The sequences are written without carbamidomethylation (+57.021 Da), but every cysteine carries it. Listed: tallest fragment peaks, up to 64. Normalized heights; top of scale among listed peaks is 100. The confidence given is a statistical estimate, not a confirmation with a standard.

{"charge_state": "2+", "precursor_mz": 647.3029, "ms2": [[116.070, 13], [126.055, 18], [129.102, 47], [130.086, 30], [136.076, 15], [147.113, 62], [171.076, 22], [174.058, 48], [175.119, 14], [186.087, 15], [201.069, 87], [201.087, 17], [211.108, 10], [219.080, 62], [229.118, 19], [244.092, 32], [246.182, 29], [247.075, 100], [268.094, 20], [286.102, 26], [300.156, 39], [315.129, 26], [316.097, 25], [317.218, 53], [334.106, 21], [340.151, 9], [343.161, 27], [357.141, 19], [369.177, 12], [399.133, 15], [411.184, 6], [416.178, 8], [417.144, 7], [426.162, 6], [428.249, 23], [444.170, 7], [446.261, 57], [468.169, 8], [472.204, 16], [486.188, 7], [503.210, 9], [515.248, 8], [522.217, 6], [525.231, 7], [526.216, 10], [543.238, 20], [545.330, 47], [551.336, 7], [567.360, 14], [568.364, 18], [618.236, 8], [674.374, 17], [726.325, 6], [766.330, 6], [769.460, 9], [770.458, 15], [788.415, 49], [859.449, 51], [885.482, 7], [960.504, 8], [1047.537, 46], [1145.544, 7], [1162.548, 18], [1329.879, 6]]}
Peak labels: 129.102 (y1-18) | 130.086 (y1-17) | 147.113 (y1) | 186.087 (internal AN) | 201.087 (internal EA) | 211.108 (internal EV-18) | 219.080 (a2) | 229.118 (internal EV) | 244.092 (internal NE) | 246.182 (y2) | 247.075 (b2) | 300.156 (internal VEA) | 315.129 (internal ANE) | 316.097 (b3-18) | 317.218 (y3) | 334.106 (b3) | 343.161 (internal NEV) | 416.178 (internal TANE) | 417.144 (b4-18) | 428.249 (y4-18) | 446.261 (y4) | 472.204 (internal NEVE) | 545.330 (y5) | 674.374 (y6) | 788.415 (y7) | 859.449 (y8) | 960.504 (y9) | 1047.537 (y10) | 1145.544 (y11-17) | 1162.548 (y11)
Peptide call: MDSTANEVEAVK
Reliability: almost certain
Modifications: none
Formula: C52H88N14O22S
Calculated mass: 1292.5918 Da
Precursor error: -0.5 ppm
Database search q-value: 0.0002
Protein match: Protein disulfide-isomerase (P4hb, P09103)
Residues: 427-438
Neutral mass: 1292.591 Da
Order taken from the database: none

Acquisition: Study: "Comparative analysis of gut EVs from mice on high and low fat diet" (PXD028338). The sample was obtained from Mus musculus. Sample conditions: material: small intestine-derived extracellular vesicles; treatment: high-fat diet; extract: ultracentrifugation and sucrose cushion EV pellet. Enzyme used for proteolysis: trypsin. The spectra were recorded on Q Exactive HF.